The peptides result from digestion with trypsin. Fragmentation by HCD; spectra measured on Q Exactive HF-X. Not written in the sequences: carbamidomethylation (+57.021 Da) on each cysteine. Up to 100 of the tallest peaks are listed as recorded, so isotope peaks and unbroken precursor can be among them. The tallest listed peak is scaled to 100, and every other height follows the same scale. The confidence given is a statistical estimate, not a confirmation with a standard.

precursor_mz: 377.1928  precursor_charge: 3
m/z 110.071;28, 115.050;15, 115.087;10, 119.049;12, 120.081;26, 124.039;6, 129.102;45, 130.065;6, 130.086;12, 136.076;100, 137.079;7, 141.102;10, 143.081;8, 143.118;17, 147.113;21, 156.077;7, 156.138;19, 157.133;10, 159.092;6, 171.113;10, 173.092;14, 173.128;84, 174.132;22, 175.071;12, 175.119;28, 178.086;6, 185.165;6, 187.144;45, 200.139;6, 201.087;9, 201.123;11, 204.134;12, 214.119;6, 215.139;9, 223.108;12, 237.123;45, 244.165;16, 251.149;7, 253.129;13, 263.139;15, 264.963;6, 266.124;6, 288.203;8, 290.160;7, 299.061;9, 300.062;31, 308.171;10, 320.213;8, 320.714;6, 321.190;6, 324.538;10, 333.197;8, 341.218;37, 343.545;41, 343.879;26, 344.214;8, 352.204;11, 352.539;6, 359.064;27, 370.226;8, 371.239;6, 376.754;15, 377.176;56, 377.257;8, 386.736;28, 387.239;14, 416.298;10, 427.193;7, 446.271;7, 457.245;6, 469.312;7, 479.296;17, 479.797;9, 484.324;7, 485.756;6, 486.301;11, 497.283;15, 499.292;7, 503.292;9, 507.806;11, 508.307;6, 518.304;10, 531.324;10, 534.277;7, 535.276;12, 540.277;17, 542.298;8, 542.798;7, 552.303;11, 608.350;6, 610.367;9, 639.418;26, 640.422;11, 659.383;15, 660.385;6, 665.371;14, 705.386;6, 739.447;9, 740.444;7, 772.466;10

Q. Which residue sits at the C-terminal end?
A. Arginine, i.e. R.

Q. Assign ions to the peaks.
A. y1 +R 175.12; y3 +TK[GG] 518.30; y4 +F 665.37; a2 237.12; Imm-F 120.08; Imm-Y 136.08; Imm-Y isotope 137.08

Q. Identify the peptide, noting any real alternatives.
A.
  TYAEFTK[GG]R (very high)

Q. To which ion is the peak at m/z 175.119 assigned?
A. The signal at m/z 175.119 is annotated y1: the last residue (R), charge 1+.

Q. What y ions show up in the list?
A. y1, y3 and y4.